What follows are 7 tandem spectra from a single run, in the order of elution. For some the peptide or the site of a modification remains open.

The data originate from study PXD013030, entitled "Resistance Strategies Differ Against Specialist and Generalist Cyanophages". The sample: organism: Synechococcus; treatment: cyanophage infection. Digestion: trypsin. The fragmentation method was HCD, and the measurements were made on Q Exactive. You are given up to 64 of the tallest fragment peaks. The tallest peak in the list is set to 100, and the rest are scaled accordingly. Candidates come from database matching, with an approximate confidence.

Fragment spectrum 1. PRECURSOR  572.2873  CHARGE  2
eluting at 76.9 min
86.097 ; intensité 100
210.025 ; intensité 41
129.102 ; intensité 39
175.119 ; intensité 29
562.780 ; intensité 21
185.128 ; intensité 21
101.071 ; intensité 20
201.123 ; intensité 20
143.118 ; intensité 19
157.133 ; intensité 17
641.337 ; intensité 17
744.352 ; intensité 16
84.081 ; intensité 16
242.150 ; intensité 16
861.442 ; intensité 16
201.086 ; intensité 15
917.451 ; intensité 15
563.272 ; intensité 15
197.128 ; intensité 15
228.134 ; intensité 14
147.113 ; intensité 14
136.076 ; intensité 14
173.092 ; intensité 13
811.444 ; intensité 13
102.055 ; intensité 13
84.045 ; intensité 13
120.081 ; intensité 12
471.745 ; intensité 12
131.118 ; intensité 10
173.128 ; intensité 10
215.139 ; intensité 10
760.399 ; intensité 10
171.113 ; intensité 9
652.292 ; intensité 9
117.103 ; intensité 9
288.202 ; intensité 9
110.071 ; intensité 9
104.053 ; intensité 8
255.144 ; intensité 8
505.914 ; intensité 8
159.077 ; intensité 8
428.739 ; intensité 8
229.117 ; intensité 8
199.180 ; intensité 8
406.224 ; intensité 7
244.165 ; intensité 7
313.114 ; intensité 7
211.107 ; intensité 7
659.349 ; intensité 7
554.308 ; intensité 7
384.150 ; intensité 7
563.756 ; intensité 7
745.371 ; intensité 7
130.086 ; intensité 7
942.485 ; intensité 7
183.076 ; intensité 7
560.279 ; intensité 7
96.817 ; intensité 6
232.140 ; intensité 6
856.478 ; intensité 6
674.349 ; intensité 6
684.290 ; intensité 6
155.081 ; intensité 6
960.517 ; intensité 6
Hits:
1. EAMGLSHELR selected as M+1 [99%]
Chemical formula: C47H79N15O16S | Monoisotopic mass: 1141.5550 Da | Residues whose order the peaks leave open: E1-A2, G4-L5, H7-E8
Fragment annotation: 84.05: E-18 immonium; 86.10: L/I immonium; 102.06: a1; 104.05: M immonium; 110.07: H immonium; 173.09: a2; 175.12: y1; 183.08: b2-18; 201.09: b2; 288.20: y2; 406.22: y7^2+; 471.75: y8^2+; 554.31: y4; 562.78: precursor-18^2+; 563.27: precursor-17^2+; 641.34: y5; 811.44: y7; 942.49: y8

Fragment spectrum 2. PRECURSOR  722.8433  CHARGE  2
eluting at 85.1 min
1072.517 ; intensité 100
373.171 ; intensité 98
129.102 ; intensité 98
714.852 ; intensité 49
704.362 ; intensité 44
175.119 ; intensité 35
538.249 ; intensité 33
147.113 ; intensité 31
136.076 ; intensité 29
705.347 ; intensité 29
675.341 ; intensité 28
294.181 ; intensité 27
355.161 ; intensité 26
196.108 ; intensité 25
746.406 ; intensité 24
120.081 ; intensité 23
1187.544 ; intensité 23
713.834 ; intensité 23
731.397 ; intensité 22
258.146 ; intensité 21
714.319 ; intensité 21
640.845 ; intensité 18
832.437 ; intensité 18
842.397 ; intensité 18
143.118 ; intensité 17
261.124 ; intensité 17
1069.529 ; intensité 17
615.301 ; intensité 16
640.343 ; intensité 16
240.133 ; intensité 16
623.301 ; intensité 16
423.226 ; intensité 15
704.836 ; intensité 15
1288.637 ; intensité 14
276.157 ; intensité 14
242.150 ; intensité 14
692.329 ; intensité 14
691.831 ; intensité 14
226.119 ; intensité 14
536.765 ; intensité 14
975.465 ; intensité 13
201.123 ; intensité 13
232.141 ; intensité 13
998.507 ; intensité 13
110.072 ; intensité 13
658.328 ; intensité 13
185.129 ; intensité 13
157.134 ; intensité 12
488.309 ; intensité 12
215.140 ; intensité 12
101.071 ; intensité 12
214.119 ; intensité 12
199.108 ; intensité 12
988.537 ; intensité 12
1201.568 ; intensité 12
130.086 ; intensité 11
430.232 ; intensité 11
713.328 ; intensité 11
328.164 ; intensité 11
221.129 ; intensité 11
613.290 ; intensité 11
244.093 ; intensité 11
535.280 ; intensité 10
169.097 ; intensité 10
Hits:
1. TK[+27.9949]DPEDGADLVEK [30%]
2. [+27.9949]-TKDPEDGADLVEK [30%]
3. T[+27.9949]KDPEDGADLVEK [25%]
The peaks do not settle the modification site.
Fragment annotation, taking the likeliest candidate: 129.10: y1-18; 130.09: y1-17; 147.11: y1; 240.13: b2-18; 244.09: int. DGA; 258.15: b2; 276.16: y2; 355.16: b3-18; 373.17: b3; 488.31: y4; 536.77: y10^2+; 713.83: precursor-18^2+; 731.40: y7; 975.47: y9; 1072.52: y10; 1187.54: y11

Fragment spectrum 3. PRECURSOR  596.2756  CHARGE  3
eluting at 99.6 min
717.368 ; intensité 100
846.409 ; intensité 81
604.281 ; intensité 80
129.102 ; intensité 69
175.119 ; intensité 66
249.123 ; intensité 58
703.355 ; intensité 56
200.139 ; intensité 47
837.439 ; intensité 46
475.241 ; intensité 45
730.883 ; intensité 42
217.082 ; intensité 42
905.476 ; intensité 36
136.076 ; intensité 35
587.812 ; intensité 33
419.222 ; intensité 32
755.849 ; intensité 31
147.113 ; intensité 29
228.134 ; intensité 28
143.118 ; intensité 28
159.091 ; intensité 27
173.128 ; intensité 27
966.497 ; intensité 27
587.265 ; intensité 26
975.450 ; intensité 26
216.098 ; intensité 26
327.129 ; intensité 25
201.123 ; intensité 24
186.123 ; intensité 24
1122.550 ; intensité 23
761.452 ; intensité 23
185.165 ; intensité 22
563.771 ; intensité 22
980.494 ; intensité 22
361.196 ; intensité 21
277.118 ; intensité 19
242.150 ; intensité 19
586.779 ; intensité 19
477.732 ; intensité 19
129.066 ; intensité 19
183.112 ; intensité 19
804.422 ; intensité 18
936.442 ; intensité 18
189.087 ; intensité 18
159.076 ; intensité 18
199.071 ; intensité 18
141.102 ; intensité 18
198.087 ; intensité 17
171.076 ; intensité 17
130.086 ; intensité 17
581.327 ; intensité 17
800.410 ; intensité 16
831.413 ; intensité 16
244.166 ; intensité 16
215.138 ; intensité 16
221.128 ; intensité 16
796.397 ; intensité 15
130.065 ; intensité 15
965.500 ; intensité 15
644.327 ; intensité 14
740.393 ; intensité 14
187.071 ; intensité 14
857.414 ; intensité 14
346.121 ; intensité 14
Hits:
1. FEGDGHMVNPGEE[+57.0215]IAK [20%]
2. FEGDGHMVNPGE[+57.0215]EIAK [20%]
The peaks do not settle the modification site.
Fragment annotation, taking the likeliest candidate: 129.10: y1-18; 130.09: y1-17; 147.11: y1; 200.14: y2-18; 201.12: y2-17; 249.12: a2; 277.12: b2; 703.36: y6; 755.85: y14^2+; 800.41: y7

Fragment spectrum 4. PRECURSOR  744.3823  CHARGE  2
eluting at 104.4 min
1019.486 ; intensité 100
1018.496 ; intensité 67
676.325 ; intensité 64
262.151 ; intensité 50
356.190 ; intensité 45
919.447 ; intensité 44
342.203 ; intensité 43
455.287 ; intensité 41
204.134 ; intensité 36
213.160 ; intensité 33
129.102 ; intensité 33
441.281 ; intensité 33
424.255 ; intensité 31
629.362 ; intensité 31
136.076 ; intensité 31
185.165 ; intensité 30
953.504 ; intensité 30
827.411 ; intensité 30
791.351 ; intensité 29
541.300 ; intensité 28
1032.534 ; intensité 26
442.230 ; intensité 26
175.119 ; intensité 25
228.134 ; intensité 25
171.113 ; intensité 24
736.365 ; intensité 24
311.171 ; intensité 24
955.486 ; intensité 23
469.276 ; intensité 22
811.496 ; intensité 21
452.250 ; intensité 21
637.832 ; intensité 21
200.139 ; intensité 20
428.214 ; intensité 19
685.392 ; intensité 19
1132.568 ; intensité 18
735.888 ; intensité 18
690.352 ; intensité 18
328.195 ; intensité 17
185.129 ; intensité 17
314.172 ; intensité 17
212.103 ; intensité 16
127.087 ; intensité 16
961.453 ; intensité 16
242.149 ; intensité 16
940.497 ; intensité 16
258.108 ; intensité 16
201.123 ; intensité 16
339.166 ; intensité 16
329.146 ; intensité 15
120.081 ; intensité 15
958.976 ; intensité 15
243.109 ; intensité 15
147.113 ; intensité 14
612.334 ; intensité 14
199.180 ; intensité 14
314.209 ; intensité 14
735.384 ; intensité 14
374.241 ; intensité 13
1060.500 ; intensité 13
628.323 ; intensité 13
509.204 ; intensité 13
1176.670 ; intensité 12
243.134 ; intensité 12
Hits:
1. LGANIGS[+27.9949]AM[+15.9949]GPTGLGK [85%]
Chemical formula: C62H106N18O22S | Monoisotopic mass: 1486.7450 Da | Residues whose order the peaks leave open: L1-G2, G6-M9, G10-T12, G13-L14
Fragment annotation: 129.10: y1-18; 147.11: y1; 171.11: b2; 204.13: y2; 228.13: int. GLG; 242.15: b3; 243.11: int. GAN; 328.20: a4; 339.17: b4-17; 356.19: b4; 374.24: y4; 441.28: a5; 452.25: b5-17; 469.28: b5; 612.33: y7-17; 629.36: y7; 955.49: y11-64; 1019.49: y11; 1132.57: y12

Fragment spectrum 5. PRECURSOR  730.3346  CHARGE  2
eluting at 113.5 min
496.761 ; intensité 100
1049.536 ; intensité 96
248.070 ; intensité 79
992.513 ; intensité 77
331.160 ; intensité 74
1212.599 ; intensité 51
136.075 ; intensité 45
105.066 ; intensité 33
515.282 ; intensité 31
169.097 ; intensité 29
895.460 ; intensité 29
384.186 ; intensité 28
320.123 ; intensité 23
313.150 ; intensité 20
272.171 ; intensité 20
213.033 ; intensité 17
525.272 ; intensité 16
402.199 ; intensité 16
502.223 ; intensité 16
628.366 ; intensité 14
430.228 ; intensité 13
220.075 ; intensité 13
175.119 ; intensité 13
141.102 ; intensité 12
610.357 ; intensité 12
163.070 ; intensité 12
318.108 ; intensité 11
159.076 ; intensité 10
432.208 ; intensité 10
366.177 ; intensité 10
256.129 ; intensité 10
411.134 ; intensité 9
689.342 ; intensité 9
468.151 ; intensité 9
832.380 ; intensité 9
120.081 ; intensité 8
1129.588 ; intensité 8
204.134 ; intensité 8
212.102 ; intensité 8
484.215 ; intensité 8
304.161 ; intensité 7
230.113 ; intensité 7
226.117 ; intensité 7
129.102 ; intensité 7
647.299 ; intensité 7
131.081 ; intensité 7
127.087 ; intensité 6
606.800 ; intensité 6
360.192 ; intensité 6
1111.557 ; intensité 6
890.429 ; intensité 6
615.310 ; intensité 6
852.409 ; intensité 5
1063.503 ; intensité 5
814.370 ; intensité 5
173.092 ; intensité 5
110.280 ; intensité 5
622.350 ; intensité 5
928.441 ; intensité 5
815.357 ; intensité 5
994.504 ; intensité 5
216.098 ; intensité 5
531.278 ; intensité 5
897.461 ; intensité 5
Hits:
1. SC[+57.0215]YGPPN[-17.0265]GIQVER [65%]
Fragment annotation: 136.08: Y immonium; 175.12: y1; 220.08: a2; 248.07: b2; 304.16: y2; 411.13: b3; 468.15: b4; 496.76: y9^2+; 525.27: y10^2+; 606.80: y11^2+; 895.46: y8; 992.51: y9; 1049.54: y10; 1212.60: y11

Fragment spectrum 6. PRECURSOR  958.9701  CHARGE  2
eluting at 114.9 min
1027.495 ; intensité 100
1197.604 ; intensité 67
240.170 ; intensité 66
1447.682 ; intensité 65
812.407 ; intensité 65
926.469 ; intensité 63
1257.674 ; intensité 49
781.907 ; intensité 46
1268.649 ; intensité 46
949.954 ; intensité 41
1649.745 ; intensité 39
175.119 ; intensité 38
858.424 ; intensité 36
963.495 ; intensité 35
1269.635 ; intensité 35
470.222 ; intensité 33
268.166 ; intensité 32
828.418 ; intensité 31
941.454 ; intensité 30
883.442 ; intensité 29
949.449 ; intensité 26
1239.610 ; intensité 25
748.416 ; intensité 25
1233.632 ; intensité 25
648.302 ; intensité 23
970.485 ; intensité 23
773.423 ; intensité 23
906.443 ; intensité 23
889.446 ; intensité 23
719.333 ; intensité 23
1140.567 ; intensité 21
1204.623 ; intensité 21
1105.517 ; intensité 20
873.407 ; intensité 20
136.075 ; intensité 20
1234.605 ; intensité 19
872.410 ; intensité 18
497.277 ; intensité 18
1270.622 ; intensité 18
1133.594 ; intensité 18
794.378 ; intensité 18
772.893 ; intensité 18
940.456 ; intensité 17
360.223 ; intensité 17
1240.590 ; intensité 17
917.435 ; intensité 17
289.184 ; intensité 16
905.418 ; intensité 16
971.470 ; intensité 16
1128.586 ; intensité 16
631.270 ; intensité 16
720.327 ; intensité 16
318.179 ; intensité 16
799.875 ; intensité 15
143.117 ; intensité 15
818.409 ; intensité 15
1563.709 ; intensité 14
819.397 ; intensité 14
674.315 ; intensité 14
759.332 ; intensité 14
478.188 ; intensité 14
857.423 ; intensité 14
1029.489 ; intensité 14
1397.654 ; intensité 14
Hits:
1. GIFSNEAGLGSAPM[+15.9949]AHAAAK selected as M+1 [95%]
Chemical formula: C82H130N24O27S | Monoisotopic mass: 1914.9258 Da | Residues whose order the peaks leave open: G1-I2, S4-E6, P13-A15, A18-K20
Fragment annotation: 143.12: a2; 289.18: y3; 318.18: b3; 360.22: y4; 478.19: int. FSNE; 497.28: y5; 631.27: b6-17; 648.30: b6; 719.33: b7; 759.33: b8-17; 799.88: y17^2+; 812.41: y8; 872.41: b9-17; 873.41: y18^2+; 883.44: y9; 889.45: b9; 926.47: precursor-64^2+; 949.45: precursor-18^2+; 949.95: precursor-17^2+; 963.50: y11-64; 970.49: y10; 1027.50: y11; 1133.59: y13-64; 1140.57: y12; 1197.60: y13; 1268.65: y14

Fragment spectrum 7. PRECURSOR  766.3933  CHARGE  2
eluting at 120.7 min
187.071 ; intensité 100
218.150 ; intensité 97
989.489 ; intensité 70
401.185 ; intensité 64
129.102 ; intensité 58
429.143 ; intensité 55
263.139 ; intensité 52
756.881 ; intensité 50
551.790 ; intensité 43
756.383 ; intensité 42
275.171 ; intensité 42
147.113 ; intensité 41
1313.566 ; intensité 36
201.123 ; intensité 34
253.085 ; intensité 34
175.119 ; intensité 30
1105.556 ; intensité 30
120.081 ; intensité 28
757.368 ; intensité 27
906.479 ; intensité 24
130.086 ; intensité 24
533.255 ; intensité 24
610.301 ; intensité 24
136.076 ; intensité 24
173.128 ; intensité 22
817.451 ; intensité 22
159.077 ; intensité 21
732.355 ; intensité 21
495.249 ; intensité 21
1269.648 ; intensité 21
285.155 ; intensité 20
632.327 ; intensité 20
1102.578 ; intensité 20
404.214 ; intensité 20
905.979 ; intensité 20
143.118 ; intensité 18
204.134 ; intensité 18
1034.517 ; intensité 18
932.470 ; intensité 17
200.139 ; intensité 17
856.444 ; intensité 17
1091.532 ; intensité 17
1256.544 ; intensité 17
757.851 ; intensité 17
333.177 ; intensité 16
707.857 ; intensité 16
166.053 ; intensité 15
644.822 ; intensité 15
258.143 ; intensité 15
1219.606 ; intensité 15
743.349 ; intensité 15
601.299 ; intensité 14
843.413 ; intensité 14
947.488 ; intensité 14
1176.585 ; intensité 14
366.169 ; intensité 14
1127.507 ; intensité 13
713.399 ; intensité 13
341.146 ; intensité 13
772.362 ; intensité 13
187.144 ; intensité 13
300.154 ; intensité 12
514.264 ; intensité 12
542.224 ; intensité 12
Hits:
1. VGQAAASSKPGSIDPF [90%]
Chemical formula: C67H106N18O23 | Monoisotopic mass: 1530.7678 Da | Residues whose order the peaks leave open: V1-Q3, S8-K9, P10-D14, P15-F16
Fragment annotation: 120.08: F immonium; 129.10: a2; 263.14: y2; 285.16: b3; 707.86: y15-18^2+; 732.36: y7; 843.41: y8-17; 947.49: y9; 1034.52: y10; 1105.56: y11; 1176.59: y12; 1269.65: b14